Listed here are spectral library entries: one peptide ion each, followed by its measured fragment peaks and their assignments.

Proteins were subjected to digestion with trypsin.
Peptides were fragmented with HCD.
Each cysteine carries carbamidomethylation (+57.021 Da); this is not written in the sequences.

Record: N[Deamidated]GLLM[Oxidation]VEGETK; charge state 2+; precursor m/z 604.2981
    147.113;0.26 = y1
    157.133;0.14
    159.076;0.04
    171.112;0.04 = int GL
    173.056;0.06 = b2
    173.128;0.05
    175.119;0.06
    180.101;0.13
    183.113;0.06
    185.129;0.04
    199.180;0.15 = int LL-CO
    200.139;0.06
    201.123;0.04 = int VE-CO
    219.115;0.04 = int M[Oxidation]V-CO
    227.102;0.04
    227.175;0.13 = int LL
    229.118;0.05 = int VE
    230.150;0.12 = y2-H2O
    240.134;0.11
    241.118;0.17
    243.133;0.04
    247.111;0.04 = int M[Oxidation]V
    248.160;0.57 = y2
    258.145;0.41 = a3
    261.127;0.07 = int LM[Oxidation]
    286.139;0.66 = b3
    360.196;0.06 = int LM[Oxidation]V
    362.202;0.04
    369.177;0.04
    371.229;0.17 = a4
    376.152;0.04 = int M[Oxidation]VE
    399.224;0.05 = b4
    405.189;0.04 = y7++
    429.734;0.12 = y8-CH4SO++
    434.225;0.47 = y4
    454.270;0.04
    461.730;0.12 = y8++
    482.262;0.24 = b5-CH4SO
    489.236;0.04 = int LM[Oxidation]VE
    498.219;0.04
    518.271;0.04 = y9++
    536.269;0.06
    545.258;0.12 = y5-H2O
    546.257;0.13 = b5
    563.268;0.44 = y5
    563.790;0.03
    564.279;0.14
    572.349;0.04
    581.334;0.06
    637.393;0.04
    662.338;0.80 = y6
    730.361;0.04
    731.365;0.05
    745.372;0.60 = y7-CH4SO
    760.372;0.07
    766.441;0.05
    769.924;0.03
    796.390;0.07
    809.371;1.00 = y7
    858.456;0.51 = y8-CH4SO
    878.440;0.05
    922.460;0.42 = y8
    1092.560;0.04 = y10
    1093.563;0.05 = y10 M+1
Estimated confidence: near certain, 99%

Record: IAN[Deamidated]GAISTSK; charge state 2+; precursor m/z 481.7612
    145.060;0.01 = int N[Deamidated]G-CO
    147.113;0.06 = y1
    157.121;0.02
    157.134;0.57 = a2
    173.056;0.05 = int N[Deamidated]G
    185.128;0.34 = b2
    189.087;0.01 = int ST
    199.071;0.02
    201.124;0.08 = int IS
    216.098;0.02
    216.134;0.02 = y2-H2O
    234.123;0.02
    234.145;0.13 = y2
    244.092;0.20 = int AN[Deamidated]G
    251.720;0.01
    255.145;0.01
    269.124;0.02
    272.162;0.01 = a3
    287.136;0.01
    311.171;0.02
    313.115;0.04
    315.129;0.06 = int AN[Deamidated]GA
    329.182;0.06 = a4
    335.192;0.17 = y3
    339.166;0.01 = b4-H2O
    354.201;0.01
    357.178;0.07 = b4
    369.177;0.04
    374.210;0.01
    379.193;0.01
    381.769;0.01
    384.149;0.02
    396.153;0.02
    397.138;0.04
    400.218;0.05 = a5
    404.215;0.05 = y4-H2O
    414.163;0.02
    416.213;0.02 = y9-H2O++
    422.224;0.51 = y4
    426.200;0.03
    428.214;0.05 = b5
    444.211;0.02
    445.719;0.01
    487.262;0.02
    527.245;0.02
    535.310;0.19 = y5
    588.312;0.07
    596.270;0.02
    606.227;0.01
    606.342;0.10 = y6
    663.367;0.26 = y7
    671.344;0.02
    735.351;0.03
    742.370;0.02
    760.387;0.09 = y8-H2O
    761.384;0.09
    778.393;1.00 = y8
    831.415;0.08 = y9-H2O
    849.430;0.87 = y9
Estimated confidence: near certain, 99%